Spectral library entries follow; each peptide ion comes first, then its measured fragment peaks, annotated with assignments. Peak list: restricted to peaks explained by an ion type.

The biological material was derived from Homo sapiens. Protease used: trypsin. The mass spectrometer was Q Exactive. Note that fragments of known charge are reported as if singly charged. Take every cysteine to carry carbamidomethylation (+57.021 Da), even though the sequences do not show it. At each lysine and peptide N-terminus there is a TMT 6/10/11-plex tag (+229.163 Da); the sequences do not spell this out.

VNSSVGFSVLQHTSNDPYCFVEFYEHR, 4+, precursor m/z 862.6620
1901.951 999 [b16]; 880.392 630 [y6]; 120.081 522 [imm(F)]
751.350 492 [y5]; 1126.531 421 [y8]; 979.460 417 [y7]
773.433 393 [b6]; 312.177 341 [y2]; 1884.932 320 [b16-NH3]
110.071 296 [imm(H)]; 1219.686 290 [b10]; 1286.563 287 [y9]
617.344 259 [b4]; 716.413 233 [b5]; 1007.534 232 [b8]
604.283 231 [y4]; 230.170 227 [whole tag]; 1347.745 217 [b11]
989.524 200 [b8-H2O]; 920.501 183 [b7]; 175.119 177 [y1]
1106.603 156 [b9]; 136.075 125 [imm(Y)]; 599.332 109 [b4-H2O]
942.479 105 [b16-H2O²⁺]; 530.314 91 [b3]; 133.043 84 [imm(C(cam))]
1546.679 81 [y11]; 793.432 77 [b13²⁺]; 443.282 58 [b2]
421.152 46 [PYC internal]; 295.151 44 [y2-NH3]; 441.220 43 [y3]
Match confidence: 99%